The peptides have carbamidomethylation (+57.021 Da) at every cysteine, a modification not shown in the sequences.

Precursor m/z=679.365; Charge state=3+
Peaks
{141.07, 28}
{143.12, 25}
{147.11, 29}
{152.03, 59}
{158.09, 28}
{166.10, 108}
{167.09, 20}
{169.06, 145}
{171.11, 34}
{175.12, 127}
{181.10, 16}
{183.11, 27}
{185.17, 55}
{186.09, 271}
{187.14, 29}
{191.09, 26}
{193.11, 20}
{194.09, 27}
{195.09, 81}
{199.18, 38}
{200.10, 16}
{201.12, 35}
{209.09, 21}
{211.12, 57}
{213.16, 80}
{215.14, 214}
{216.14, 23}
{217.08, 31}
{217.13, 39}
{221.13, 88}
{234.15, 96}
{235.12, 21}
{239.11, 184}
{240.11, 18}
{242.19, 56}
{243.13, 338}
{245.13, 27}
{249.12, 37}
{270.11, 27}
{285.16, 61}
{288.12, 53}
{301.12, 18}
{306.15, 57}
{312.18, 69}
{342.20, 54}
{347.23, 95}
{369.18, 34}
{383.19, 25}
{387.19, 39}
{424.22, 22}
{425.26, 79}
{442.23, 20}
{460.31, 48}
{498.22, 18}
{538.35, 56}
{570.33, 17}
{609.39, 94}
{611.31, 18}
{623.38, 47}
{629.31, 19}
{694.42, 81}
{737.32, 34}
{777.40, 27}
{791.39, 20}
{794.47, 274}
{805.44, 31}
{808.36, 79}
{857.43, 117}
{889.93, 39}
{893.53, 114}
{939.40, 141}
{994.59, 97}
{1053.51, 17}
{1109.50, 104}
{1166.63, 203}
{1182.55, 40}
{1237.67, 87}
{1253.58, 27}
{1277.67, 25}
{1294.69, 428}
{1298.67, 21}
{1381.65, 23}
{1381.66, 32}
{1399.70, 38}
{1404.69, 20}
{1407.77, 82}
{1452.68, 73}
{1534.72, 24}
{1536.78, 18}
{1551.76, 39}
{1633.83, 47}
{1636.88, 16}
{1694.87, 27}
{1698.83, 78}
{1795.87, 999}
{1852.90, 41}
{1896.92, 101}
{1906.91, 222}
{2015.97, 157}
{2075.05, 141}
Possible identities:
- IEVADTIGAGDTVNAALLHR (0.99)
Molecular formula: C87H146N26O30; Calculated monoisotopic mass: 2035.0698 Da; Organism: Streptomyces rimosus; Precursor neutral mass: 2035.073 Da
Fragment ions: y1-NH3 (158.09), y1 (175.12), GAG internal (186.09), a2 (215.14), b2 (243.13), ADT-H2O internal (270.11), VNA internal (285.16), ADT internal (288.12), GAGD internal (301.12), y2 (312.18), b3 (342.20), VADT internal (387.19), y3 (425.26), y4 (538.35), y5 (609.39), b6-H2O (611.31), b6 (629.31), y7 (794.47), y8 (893.53), y9 (994.59), y11 (1166.63), y12 (1237.67), y13-NH3 (1277.67), y13 (1294.69), y14 (1407.77)

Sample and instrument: The biological source of the sample is Streptomyces rimosus subsp. rimosus. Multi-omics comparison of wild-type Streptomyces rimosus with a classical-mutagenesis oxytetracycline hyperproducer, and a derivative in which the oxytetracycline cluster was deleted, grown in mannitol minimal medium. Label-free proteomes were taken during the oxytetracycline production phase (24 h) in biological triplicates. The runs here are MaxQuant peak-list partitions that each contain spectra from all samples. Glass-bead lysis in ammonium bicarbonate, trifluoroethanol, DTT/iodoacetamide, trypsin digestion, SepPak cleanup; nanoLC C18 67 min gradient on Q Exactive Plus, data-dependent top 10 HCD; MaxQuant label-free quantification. Experimental condition: material: cells. Digestion protease: trypsin. The software merged each recognised isotope cluster into one peak at charge 1.